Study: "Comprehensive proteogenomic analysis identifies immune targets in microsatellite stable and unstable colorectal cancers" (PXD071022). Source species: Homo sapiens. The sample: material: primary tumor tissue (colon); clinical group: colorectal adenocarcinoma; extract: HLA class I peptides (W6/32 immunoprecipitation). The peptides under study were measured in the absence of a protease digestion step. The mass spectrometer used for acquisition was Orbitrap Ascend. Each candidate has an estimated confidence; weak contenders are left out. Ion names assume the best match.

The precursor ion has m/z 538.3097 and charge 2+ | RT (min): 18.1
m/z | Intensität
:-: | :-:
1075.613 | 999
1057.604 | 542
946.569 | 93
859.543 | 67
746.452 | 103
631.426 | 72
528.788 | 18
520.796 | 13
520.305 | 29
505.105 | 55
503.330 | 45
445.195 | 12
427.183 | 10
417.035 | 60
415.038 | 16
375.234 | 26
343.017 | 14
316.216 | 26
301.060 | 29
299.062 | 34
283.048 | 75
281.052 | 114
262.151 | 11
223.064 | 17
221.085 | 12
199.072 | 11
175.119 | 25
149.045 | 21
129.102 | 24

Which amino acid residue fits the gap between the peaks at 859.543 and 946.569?
The interval measures 87.026 and matches serine (S), residue mass 87.032.

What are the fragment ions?
y1 (175.119) | y2 (262.151) | y3 (375.234) | y4 (503.330) | y5 (631.426) | y5++ (316.216) | y6 (746.452) | y7 (859.543) | y8 (946.569) | b4 (445.195) | b2-H2O (199.072) | b4-H2O (427.183) | p (1075.613)

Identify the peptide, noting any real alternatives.
ESIDKKISR
Estimated confidence: 99%

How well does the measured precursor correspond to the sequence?
We calculate m/z 538.3089, so the error is +1.4 ppm.

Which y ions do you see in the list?
y1, y2, y3, y4, y5, y6, y7 and y8.

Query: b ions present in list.
b4.

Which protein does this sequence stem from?
Charged multivesicular body protein 5 (CHMP5, Q9NZZ3), residues 29 to 37.